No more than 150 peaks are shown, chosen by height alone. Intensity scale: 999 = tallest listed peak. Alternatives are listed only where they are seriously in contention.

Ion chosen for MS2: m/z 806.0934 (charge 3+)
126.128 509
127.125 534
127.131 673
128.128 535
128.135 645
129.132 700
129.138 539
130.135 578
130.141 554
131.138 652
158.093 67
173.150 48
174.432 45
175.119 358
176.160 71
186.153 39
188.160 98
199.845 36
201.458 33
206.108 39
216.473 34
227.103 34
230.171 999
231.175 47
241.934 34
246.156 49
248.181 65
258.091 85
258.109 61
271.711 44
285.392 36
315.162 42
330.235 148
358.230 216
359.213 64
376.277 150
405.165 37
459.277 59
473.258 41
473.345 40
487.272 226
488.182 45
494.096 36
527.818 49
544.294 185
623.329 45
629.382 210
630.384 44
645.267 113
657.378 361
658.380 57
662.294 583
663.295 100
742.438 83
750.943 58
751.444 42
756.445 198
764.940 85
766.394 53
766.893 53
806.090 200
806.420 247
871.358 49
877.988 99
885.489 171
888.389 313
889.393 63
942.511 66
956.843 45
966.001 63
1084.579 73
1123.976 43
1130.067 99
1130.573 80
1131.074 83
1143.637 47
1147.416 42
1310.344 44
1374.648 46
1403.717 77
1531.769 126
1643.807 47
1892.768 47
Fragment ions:
mz,ion
126.128,reporter ion
127.125,reporter ion
127.131,reporter ion
128.128,reporter ion
128.135,reporter ion
129.132,reporter ion
129.138,reporter ion
130.135,reporter ion
130.141,reporter ion
131.138,reporter ion
158.093,y1-NH3
175.119,y1
227.103,int. PE
230.171,whole tag
231.175,whole tag 13C
258.091,int. PC[+57.0215]
258.109,int. EGA
330.235,a1
358.230,b1
459.277,a2
487.272,b2
488.182,int. EPC[+57.0215]T
544.294,b3
623.329,y8^2
629.382,a4
630.384,a4 13C
645.267,y5-NH3
657.378,b4
658.380,b4 13C
662.294,y5
663.295,y5 13C
756.445,b5
764.940,b11^2
766.394,y12^2
766.893,y12^2 13C
806.090,p^3
806.420,p^3 13C
871.358,y7-NH3
877.988,b13^2
885.489,b6
888.389,y7
889.393,y7 13C
942.511,b7
1084.579,b9
1403.717,y10
1531.769,y12
1643.807,y13-NH3
Best match: [+229.1629]-QEGLVEGAASK[+229.1629]PEPC[+57.0215]TER (prob. 0.99)
Mods: a TMT 6/10/11-plex tag on the N-terminus, a TMT 6/10/11-plex tag on K11 and carbamidomethylation on C15; Molecular formula: C96[13C]8H172N26[15N]2O35S; Calculated monoisotopic mass: 2415.2470 Da; Share of listed intensity explained: 86%; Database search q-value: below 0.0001; Protein match: Paralemmin-3 (Palm3, A2TJV2); Organism: Mus musculus; Residues whose order the peaks leave open: P12-E13, P14-E17

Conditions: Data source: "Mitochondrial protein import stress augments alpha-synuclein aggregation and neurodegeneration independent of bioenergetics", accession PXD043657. Sampled organism(s): Mus musculus. Sample conditions: material: spinal cord, Triton X-100 insoluble fraction; extract: 0.5% Triton X-100 insoluble fraction. The digesting enzyme was trypsin. What were the spectra measured on? Orbitrap Fusion Lumos.